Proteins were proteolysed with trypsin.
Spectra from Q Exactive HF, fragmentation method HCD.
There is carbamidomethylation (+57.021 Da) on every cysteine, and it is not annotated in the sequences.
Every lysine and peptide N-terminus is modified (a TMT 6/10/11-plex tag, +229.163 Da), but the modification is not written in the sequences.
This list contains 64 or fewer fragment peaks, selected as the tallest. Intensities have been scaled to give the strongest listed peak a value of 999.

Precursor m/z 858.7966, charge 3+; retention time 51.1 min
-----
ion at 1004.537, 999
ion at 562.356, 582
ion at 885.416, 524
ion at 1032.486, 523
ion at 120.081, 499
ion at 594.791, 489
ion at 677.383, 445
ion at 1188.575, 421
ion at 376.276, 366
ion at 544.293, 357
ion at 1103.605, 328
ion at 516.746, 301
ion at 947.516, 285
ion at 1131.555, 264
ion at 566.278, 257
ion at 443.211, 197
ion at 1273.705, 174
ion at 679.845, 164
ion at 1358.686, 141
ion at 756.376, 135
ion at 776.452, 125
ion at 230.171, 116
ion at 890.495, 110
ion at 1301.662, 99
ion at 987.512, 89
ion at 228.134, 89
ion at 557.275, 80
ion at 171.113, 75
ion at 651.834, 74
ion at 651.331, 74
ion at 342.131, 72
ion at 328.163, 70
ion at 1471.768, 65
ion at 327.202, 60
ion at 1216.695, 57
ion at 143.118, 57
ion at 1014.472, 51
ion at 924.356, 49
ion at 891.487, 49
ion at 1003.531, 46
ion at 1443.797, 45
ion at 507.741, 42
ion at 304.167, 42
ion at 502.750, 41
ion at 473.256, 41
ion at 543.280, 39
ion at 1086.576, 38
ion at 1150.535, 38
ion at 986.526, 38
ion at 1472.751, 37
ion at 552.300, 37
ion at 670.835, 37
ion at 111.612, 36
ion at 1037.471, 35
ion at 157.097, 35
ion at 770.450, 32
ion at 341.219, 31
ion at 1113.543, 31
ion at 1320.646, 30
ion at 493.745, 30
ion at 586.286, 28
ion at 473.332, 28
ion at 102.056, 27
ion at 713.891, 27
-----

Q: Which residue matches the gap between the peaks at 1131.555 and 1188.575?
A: That is a gap of 57.020, so it matches glycine (G) (residue mass 57.021).

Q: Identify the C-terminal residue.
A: Lysine (K)

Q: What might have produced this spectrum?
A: DQAPDEFVGLGLVGGNVDWK
Estimated confidence: very high, 99%

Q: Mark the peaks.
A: [(1004.537, "y7"), (562.356, "y2"), (885.416, "b6"), (1032.486, "b7"), (120.081, "immonium F"), (677.383, "y3"), (1188.575, "b9"), (376.276, "y1"), (544.293, "b3"), (1103.605, "y8"), (947.516, "y6"), (1131.555, "b8"), (1273.705, "y10"), (1358.686, "b11"), (756.376, "b5"), (776.452, "y4"), (230.171, "cleaved tag"), (890.495, "y5"), (1301.662, "b10"), (987.512, "y7-NH3"), (228.134, "int GLG"), (171.113, "int GL"), (342.131, "int PDE"), (328.163, "int VGGN"), (1471.768, "b12"), (327.202, "int VGLG"), (1216.695, "y9"), (143.118, "int GL-CO"), (1014.472, "b7-H2O"), (304.167, "int FVG"), (473.256, "b2"), (1086.576, "y8-NH3"), (986.526, "y7-H2O"), (157.097, "int VG"), (341.219, "int GLGL"), (1113.543, "b8-H2O"), (102.056, "immonium E")]

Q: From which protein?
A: Brefeldin A-inhibited guanine nucleotide-exchange protein 1 (Arfgef1, D4A631), residues 1082 to 1101 (shared; other genes: 1).